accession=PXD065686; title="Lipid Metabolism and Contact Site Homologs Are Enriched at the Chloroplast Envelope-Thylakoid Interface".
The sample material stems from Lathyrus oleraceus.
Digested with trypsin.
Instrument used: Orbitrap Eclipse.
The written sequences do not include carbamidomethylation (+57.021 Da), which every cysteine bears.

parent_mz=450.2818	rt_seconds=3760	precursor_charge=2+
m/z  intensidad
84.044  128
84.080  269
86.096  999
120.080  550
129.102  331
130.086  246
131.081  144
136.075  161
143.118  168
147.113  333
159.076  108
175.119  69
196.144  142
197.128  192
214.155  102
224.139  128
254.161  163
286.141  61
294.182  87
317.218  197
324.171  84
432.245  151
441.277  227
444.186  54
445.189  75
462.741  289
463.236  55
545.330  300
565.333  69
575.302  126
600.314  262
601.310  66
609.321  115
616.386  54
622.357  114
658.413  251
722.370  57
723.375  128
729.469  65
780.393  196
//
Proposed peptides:
1. QLILDGLK | almost certain, 99%
Modifications: none
Precursor mass error: +0.3 ppm
Explained intensity: 53%
From protein: Polyamine N-acetyltransferase 1 (KIW84_072501, A0A9D4VMG0)
Residues: 287-294
Species: Pisum sativum
Residues the ladder does not order: Q1-L2, G6-L7
Assignments: 84.044 Q-17 immonium, 84.080 K-17 immonium, 86.096 L/I immonium, 129.102 y1-18, 130.086 y1-17, 147.113 y1, 214.155 a2, 224.139 b2-18, 286.141 internal LDG, 317.218 y3, 432.245 y4, 441.277 prec-18(2+), 545.330 y5, 565.333 b5-18, 622.357 b6-18, 658.413 y6